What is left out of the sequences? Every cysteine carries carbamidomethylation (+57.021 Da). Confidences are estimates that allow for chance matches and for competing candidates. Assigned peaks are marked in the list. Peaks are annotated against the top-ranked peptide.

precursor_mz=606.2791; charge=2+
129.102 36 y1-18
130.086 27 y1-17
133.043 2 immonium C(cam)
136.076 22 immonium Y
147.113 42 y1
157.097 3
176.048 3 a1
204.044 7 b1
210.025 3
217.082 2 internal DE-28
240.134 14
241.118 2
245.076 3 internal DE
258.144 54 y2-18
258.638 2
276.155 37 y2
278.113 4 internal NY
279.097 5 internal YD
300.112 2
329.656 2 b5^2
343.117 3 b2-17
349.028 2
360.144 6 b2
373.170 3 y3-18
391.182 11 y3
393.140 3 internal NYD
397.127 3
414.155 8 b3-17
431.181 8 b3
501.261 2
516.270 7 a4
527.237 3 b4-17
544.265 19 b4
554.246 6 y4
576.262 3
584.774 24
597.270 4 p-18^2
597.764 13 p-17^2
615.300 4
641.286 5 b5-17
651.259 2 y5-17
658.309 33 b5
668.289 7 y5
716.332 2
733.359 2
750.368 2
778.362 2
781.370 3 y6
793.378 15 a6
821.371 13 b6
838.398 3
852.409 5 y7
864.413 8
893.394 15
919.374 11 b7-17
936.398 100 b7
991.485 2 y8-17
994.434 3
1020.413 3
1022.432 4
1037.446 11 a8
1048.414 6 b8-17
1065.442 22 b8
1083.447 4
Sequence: (+43.01)-CRAINYDEK
Confidence in the match: 90%
Other possibilities: none
Modified residues: carbamylation on the N-terminus
Chemical formula: C49H78N16O18S
Calculated monoisotopic mass: 1210.5401 Da
Share of listed intensity explained: 84%
Protein match: Protein purity of essence (LOC113494523, A0A7E5VK81)
Species: Trichoplusia ni

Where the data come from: The sample originates from Trichoplusia ni. Recorded for this sample: strain: High Five cells; material: purified recombinant human UBR4/KCMF1/CALM1 complex with copurified insect proteins; extract: HisTrap affinity and size-exclusion purification. Protease used: trypsin. These are HCD spectra acquired on Orbitrap Exploris 480.